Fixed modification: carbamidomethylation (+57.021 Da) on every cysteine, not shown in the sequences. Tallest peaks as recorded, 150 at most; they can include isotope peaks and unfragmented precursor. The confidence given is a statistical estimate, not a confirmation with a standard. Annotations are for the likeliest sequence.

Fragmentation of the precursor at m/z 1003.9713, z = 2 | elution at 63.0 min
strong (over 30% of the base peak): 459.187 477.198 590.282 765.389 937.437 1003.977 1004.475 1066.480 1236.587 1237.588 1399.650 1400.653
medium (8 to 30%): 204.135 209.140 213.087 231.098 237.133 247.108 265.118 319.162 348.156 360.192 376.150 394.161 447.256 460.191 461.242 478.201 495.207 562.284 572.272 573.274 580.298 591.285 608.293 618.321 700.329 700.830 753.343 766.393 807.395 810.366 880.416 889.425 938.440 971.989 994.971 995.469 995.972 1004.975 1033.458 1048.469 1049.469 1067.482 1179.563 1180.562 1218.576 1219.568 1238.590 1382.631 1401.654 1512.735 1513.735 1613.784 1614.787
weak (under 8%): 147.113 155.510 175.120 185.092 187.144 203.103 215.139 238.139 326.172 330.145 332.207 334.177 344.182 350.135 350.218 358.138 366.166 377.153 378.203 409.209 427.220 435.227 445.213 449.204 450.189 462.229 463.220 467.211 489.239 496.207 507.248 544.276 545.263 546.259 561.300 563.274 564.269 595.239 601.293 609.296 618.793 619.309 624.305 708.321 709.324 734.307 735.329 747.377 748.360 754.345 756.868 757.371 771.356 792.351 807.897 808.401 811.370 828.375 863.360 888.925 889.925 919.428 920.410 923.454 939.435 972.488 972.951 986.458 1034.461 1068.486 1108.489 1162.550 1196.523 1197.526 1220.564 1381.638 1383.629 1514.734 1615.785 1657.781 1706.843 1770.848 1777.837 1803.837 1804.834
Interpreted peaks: 147.11 (y1), 204.14 (y2), 319.16 (y3), 447.26 (y4), 561.30 (y5), 618.32 (y6), 765.39 (y7), 880.42 (y8), 937.44 (y9), 1066.48 (y10), 1179.56 (y11), 590.28 (y11^2+), 1236.59 (y12), 618.79 (y12^2+), 1399.65 (y13), 700.33 (y13^2+), 1512.74 (y14), 756.87 (y14^2+), 1613.78 (y15), 807.40 (y15^2+), 888.93 (y16^2+), 231.10 (b2), 394.16 (b3), 495.21 (b4), 608.29 (b5), 771.36 (b6), 828.38 (b7), 544.28 (y5-NH3), 601.29 (y6-NH3), 747.38 (y7-H2O), 748.36 (y7-NH3), 919.43 (y9-H2O), 920.41 (y9-NH3), 1048.47 (y10-H2O), 1218.58 (y12-H2O), 1219.57 (y12-NH3), 1381.64 (y13-H2O), 1382.63 (y13-NH3), 213.09 (b2-H2O), 376.15 (b3-H2O), 477.20 (b4-H2O), 753.34 (b6-H2O), 810.37 (b7-H2O), 923.45 (b8-H2O), 203.10 (a2), 366.17 (a3), 467.21 (a4), 580.30 (a5), 994.97 (precursor-H2O^2+), 1003.98 (precursor^2+), 187.14 (internal TL-CO), 215.14 (internal TL), 247.11 (internal TY-H2O), 265.12 (internal TY), 334.18 (internal LYG), 360.19 (internal YTL-H2O), 378.20 (internal YTL), 435.23 (internal TLYG), 463.22 (internal YGIE), 377.15 (b3-H2O iso1), 478.20 (b4-H2O iso1), 496.21 (b4 iso1), 609.30 (b5 iso1), 700.83 (y13^2+ iso1), 754.35 (b6-H2O iso1), 757.37 (y14^2+ iso1), 766.39 (y7 iso1), 807.90 (y15^2+ iso1), 808.40 (y15^2+ iso2), 811.37 (b7-H2O iso1), 889.43 (y16^2+ iso1), 889.93 (y16^2+ iso2), 938.44 (y9 iso1), 939.44 (y9 iso2), 995.47 (precursor-H2O^2+ iso1), 995.97 (precursor-H2O^2+ iso2), 1004.48 (precursor^2+ iso1), 1004.98 (precursor^2+ iso2), 1049.47 (y10-H2O iso1), 1067.48 (y10 iso1), 1068.49 (y10 iso2), 1180.56 (y11 iso1), 1220.56 (y12-NH3 iso1), 1237.59 (y12 iso1), 1238.59 (y12 iso2), 1383.63 (y13-NH3 iso1), 1400.65 (y13 iso1), 1401.65 (y13 iso2), 1513.74 (y14 iso1), 1514.73 (y14 iso2), 1614.79 (y15 iso1), 1615.79 (y15 iso2)
Candidate sequences:
#1 ETYTLYGIEGDFGNKDGK: 0.99
Chemical formula: C89H131N21O32 | Precursor error: +0.6 ppm | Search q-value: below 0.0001 | Protein: Manganese stabilising protein (PsbO, D8LG03) | Residues: 152-169 | Taxon: Ectocarpus siliculosus | Neutral mass: 2005.928 Da | Residues the ladder does not order: E1-T2

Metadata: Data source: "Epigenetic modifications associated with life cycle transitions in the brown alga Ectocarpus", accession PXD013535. Material from Ectocarpus siliculosus was analysed. Sample conditions: strain: Ec32; material: histones from isolated nuclei; extract: acid-extracted histones, SDS-PAGE gel band, protease digest. The digesting enzyme was trypsin. For these measurements the instrument was Q Exactive HF-X and fragmentation was done by HCD.